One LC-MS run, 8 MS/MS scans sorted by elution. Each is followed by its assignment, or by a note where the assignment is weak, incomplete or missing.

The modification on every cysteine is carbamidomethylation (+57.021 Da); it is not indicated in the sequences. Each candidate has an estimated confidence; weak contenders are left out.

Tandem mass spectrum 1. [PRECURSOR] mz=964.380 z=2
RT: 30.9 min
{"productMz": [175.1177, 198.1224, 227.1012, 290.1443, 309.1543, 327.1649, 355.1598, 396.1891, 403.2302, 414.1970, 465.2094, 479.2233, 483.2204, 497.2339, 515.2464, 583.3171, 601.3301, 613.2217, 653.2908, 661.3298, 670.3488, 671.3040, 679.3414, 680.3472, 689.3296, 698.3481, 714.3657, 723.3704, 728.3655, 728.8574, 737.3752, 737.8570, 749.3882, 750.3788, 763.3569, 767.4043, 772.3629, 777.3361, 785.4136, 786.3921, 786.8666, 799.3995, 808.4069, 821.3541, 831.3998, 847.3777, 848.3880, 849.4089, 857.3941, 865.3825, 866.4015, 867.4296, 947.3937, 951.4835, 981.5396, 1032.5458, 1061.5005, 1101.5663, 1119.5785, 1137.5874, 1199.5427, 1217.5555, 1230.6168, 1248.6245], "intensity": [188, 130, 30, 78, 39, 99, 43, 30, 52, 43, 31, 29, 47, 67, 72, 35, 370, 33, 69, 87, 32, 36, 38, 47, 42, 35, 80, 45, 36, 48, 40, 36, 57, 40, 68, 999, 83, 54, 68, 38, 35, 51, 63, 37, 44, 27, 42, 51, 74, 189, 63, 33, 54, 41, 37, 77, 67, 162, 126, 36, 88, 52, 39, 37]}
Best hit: TSS(ph)KES(ph)SPVPS(ph)PTLDR
Posterior probability: 0.30
Not ruled out: TSS(ph)KESS(ph)PVPS(ph)PTLDR, 0.30; T(ph)SSKESS(ph)PVPS(ph)PTLDR, 0.10; T(ph)SSKES(ph)SPVPS(ph)PTLDR, 0.10; anything else, 0.20
Explained peaks, assuming the first: y7-H3PO4+ = 767.4043, y5+ = 601.3301, y7+ = 865.3825, y1+ = 175.1177, y2+ = 290.1443, b5-H3PO4+ = 515.2464, y9+ = 1061.5005, y11-H3PO4+ = 1217.5555, y3+ = 403.2302, y14-H3PO4++ = 821.3541, y13-H3PO4++ = 737.8570, y5-H2O+ = 583.3171, b5+ = 613.2217, y6-H3PO4+ = 670.3488, y7-H2O+ = 847.3777

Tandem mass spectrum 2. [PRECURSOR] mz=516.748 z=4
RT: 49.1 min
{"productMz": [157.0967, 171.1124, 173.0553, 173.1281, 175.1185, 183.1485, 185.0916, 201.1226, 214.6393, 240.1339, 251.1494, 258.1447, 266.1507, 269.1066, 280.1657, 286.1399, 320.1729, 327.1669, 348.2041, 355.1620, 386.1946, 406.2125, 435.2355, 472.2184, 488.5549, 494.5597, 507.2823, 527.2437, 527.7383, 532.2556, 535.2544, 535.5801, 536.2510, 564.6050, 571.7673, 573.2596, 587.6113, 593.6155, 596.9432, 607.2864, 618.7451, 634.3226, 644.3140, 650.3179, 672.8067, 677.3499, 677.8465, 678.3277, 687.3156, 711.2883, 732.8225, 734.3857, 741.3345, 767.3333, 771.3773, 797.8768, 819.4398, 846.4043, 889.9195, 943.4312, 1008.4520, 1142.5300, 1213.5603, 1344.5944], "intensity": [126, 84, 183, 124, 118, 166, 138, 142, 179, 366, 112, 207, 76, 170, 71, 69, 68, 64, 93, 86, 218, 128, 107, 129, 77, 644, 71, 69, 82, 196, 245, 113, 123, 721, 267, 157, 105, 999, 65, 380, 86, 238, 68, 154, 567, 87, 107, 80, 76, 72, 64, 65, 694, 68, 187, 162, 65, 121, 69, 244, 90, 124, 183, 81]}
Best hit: N(deam)GLSPLHMAAQGDHVECVK
Posterior probability: 0.95
Explained peaks: y16+++ = 593.6155, y15+++ = 564.6050, y13++ = 741.3345, y13+++ = 494.5597, y12++ = 672.8067, y11++ = 607.2864, y10++ = 571.7673, y4+ = 535.2544, y8+ = 943.4312, y5+ = 634.3226, y6++ = 386.1946, a3+ = 258.1447, y14+++ = 532.2556, y6+ = 771.3773, b2+ = 173.0553, y11+ = 1213.5603, int. HM = 269.1066, y14++ = 797.8768, y18+++ = 650.3179, int. LS = 201.1226, int. SP = 185.0916, y8++ = 472.2184, y3+ = 406.2125, int. SP-CO = 157.0967, y10+ = 1142.5300, int. LS-CO = 173.1281, y9++ = 536.2510, y15++ = 846.4043, int. LH = 251.1494, int. SPLH = 435.2355, int. PLH = 348.2041, b4-H2O+ = 355.1620, int. GL = 171.1124, y9-NH3++ = 527.7383, y12+ = 1344.5944, y9-H2O++ = 527.2437, b3+ = 286.1399, y16++ = 889.9195, y13-NH3++ = 732.8225

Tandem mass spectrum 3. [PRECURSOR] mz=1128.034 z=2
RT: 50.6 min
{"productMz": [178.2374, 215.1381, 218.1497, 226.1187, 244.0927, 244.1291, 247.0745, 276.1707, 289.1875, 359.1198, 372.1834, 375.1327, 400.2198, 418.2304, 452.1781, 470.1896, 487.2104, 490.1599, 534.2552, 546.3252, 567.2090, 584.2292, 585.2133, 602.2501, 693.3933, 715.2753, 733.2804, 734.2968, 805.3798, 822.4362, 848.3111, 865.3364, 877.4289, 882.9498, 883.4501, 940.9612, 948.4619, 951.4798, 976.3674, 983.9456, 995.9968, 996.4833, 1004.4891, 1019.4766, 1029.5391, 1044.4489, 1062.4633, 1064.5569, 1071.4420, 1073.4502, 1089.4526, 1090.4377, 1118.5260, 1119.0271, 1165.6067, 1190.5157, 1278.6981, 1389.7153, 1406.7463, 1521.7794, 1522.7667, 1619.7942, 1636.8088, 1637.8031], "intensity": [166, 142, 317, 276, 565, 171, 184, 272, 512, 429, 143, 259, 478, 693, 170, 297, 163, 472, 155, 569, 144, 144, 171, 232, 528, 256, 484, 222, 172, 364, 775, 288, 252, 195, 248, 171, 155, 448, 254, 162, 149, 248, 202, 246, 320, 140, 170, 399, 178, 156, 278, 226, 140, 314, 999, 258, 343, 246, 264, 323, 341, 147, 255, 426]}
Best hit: MDQDKDDQITLEEFKEAAK picked at isotope +1
Posterior probability: 0.99
Explained peaks: y10+ = 1165.6067, b7+ = 848.3111, y4+ = 418.2304, y5+ = 546.3252, int. DQ = 244.0927, y6+ = 693.3933, y3+ = 289.1875, b6+ = 733.2804, y4-H2O+ = 400.2198, b4+ = 490.1599, y8+ = 951.4798, int. DQD = 359.1198, y14+ iso1 = 1637.8031, y9+ = 1064.5569, y7+ = 822.4362, y11+ = 1278.6981, y13+ = 1521.7794, y2+ = 218.1497, parent-NH3++ = 1119.0271, b9+ = 1089.4526, int. FK = 276.1707, y12+ = 1406.7463, b3+ = 375.1327, b6-H2O+ = 715.2753, y14+ = 1636.8088, b8+ = 976.3674, y15++ iso1 = 883.4501, y12-NH3+ = 1389.7153, y17++ = 1004.4891, y15++ = 882.9498, b2+ = 247.0745, b9-H2O+ = 1071.4420, int. DK = 244.1291, int. EEFK = 534.2552, y14-NH3+ = 1619.7942, int. IT = 215.1381, parent-H2O++ = 1118.5260

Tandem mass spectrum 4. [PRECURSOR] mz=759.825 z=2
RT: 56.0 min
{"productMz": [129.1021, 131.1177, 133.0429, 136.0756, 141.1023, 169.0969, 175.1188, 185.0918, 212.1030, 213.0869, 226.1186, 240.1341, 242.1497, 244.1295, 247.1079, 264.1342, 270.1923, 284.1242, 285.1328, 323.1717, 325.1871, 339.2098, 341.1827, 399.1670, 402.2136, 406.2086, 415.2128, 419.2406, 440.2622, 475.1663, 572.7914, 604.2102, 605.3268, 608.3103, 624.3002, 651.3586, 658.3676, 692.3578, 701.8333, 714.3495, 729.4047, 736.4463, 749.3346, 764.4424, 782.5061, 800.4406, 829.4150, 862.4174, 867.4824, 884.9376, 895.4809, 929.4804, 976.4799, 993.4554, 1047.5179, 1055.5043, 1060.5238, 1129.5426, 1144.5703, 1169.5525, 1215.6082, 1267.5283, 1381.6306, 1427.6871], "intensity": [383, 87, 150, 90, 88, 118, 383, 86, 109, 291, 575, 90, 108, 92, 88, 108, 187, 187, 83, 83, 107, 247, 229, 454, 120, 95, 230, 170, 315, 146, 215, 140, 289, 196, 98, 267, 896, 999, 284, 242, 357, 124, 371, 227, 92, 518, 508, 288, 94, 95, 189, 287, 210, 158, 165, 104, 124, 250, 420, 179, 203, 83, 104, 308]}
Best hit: QYS(ph)MEAAPAAPFR
Posterior probability: 0.85
Not ruled out: QY(ph)SMEAAPAAPFR, 0.15
Explained peaks, assuming the first: y6+ = 658.3676, y8+ = 800.4406, y1+ = 175.1188, y7+ = 729.4047, y9+ = 929.4804, y11-H3PO4+ = 1129.5426, y3+ = 419.2406, y10+ = 1060.5238, y3-NH3+ = 402.2136, a2+ = 264.1342, imm Y = 136.0756, int. AAP = 240.1341

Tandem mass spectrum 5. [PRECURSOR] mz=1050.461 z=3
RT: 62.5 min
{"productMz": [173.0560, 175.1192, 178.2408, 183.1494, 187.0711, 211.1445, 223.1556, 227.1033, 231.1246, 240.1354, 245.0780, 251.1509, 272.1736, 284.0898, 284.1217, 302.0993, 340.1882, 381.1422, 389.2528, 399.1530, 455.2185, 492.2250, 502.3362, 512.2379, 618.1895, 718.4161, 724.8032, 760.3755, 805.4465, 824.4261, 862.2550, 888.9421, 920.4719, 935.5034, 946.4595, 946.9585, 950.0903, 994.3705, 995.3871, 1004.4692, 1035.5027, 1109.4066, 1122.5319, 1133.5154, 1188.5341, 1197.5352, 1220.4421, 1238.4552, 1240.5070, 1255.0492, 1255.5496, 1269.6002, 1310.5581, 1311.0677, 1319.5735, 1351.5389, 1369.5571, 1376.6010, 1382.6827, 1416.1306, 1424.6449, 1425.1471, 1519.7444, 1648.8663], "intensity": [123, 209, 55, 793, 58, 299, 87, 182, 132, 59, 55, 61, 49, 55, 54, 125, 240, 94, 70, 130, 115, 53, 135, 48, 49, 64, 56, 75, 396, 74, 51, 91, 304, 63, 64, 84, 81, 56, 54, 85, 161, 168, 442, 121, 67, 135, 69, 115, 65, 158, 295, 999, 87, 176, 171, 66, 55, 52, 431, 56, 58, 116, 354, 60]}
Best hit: DGEPIEN(deam)EEEDDEKHIFSDDSSELTIR
Posterior probability: 0.80
Not ruled out: anything else, 0.20
Explained peaks: y11+ = 1269.6002, int. PI-CO = 183.1494, y10+ = 1122.5319, y12+ = 1382.6827, y7+ = 805.4465, y13+ = 1519.7444, y8+ = 920.4719, int. PI = 211.1445, y21++ iso1 = 1255.5496, int. EPI = 340.1882, y1+ = 175.1192, int. EP = 227.1033, y22-NH3++ = 1311.0677, y22++ = 1319.5735, y9+ = 1035.5027, y21++ = 1255.0492, y4+ = 502.3362, y20++ = 1197.5352, b4+ = 399.1530, b3+ = 302.0993, b2+ = 173.0560, y24++ iso1 = 1425.1471, int. PIEN(deam) = 455.2185, b4-H2O+ = 381.1422, y15++ = 888.9421, y22-H2O++ = 1310.5581, int. HI-CO = 223.1556, y16++ iso1 = 946.9585, y24+++ = 950.0903, y13++ = 760.3755, y14++ = 824.4261, y3+ = 389.2528, y20-H2O++ = 1188.5341, y16++ = 946.4595, y6+ = 718.4161, int. HI = 251.1509, int. GE = 187.0711, y24++ = 1424.6449, y24-NH3++ = 1416.1306, b3-H2O+ = 284.0898, int. EN(deam) = 245.0780, b5+ = 512.2379

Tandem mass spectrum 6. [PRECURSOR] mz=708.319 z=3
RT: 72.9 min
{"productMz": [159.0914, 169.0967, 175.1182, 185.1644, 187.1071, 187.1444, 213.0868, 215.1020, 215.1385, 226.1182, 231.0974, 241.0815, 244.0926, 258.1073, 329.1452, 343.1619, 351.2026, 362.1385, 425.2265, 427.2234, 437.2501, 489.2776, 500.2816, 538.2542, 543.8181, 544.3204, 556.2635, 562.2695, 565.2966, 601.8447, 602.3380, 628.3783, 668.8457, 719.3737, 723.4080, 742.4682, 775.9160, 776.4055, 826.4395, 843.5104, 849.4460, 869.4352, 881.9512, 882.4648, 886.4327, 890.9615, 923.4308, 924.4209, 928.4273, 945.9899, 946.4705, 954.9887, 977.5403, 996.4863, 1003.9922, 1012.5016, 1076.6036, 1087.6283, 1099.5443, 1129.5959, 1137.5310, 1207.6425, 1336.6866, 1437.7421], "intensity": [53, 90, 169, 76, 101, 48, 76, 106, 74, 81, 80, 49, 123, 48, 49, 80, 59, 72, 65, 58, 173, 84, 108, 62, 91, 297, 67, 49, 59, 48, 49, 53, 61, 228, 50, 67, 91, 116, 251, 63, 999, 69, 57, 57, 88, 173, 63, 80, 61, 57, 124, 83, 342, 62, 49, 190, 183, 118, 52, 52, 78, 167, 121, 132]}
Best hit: ATLSDSEIETN(deam)S(ph)ATSAIFGK
Posterior probability: 0.30
Not ruled out: GDAVGFQEASLAQY(ph)SATTAR, 0.10; anything else, 0.60
Explained peaks, assuming the first: y2-NH3+ = 187.1071, b9-H2O+ = 928.4273, y3+ = 351.2026, y7+ = 723.4080

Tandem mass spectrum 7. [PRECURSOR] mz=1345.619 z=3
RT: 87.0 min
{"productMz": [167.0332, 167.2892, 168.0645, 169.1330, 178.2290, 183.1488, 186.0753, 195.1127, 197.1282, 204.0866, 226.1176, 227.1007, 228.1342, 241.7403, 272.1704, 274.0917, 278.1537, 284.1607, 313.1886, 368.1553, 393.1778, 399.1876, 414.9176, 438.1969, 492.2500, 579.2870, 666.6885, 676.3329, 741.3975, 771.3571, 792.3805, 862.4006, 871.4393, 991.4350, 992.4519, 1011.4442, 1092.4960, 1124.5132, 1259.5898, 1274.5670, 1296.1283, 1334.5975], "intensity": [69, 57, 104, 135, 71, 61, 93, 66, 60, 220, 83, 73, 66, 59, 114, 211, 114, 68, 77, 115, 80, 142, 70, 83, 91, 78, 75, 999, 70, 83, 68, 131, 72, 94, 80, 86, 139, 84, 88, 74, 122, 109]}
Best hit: NSGPVSEVNTGFS(ph)PEVKEELNGSFLNQTEADPSVDMK picked at isotope +2
Posterior probability: 0.50
Not ruled out: NSGPVSEVNTGFSPEVKEELNGS(ph)FLNQTEADPSVDMK picked at isotope +2, 0.15; NSGPVS(ph)EVNTGFSPEVKEELNGSFLNQTEADPSVDMK picked at isotope +2, 0.10; NSGPVSEVNT(ph)GFSPEVKEELNGSFLNQTEADPSVDMK picked at isotope +2, 0.05; anything else, 0.20
Explained peaks, assuming the first: y6+ = 676.3329, int. DPSV = 399.1876, y10+ = 1092.4960, y8+ = 862.4006, y2+ = 278.1537, y12+ = 1334.5975, y9+ = 991.4350, y4+ = 492.2500, b5-NH3+ = 438.1969, y3+ = 393.1778, y5+ = 579.2870, int. PVS = 284.1607

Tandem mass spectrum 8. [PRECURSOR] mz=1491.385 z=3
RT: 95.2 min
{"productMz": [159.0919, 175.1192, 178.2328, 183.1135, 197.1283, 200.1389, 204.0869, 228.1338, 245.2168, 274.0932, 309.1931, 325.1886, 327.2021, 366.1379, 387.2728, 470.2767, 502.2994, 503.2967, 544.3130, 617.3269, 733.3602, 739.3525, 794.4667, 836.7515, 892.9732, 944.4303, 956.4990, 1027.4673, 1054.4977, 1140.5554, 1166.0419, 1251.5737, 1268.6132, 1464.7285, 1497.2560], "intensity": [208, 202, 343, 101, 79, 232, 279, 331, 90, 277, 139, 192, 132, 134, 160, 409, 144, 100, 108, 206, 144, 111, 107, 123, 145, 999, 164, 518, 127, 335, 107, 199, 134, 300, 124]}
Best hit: QVVPPFKPNISGEFGLDNFDSQFTNEPVQLT(ph)PDDDDIVR picked at isotope +2
Posterior probability: 0.90
Explained peaks: y8+ = 944.4303, y17++ = 1027.4673, int. PPFK = 470.2767, y10-H3PO4+ = 1140.5554, b2+ = 228.1338, y13-H3PO4+ = 1464.7285, a2+ = 200.1389, y5+ = 617.3269, y1+ = 175.1192, int. PNI = 325.1886, y3+ = 387.2728, y4+ = 502.2994, b3-H2O+ = 309.1931, y11-H3PO4+ = 1268.6132, b3+ = 327.2021, b5-H2O+ = 503.2967, int. VP = 197.1283

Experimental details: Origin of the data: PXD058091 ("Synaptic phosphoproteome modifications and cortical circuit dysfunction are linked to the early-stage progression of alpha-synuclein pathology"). Taxon: Mus musculus. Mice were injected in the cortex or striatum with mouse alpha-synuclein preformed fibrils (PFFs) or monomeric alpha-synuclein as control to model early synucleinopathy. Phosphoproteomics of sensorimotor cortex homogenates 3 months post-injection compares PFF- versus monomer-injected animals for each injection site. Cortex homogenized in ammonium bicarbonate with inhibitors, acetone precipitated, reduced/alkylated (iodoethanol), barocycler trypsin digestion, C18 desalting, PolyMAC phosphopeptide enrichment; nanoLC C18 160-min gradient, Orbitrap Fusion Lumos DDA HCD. The sample was digested using trypsin. The spectra come from Orbitrap Fusion Lumos, and fragmentation was by HCD.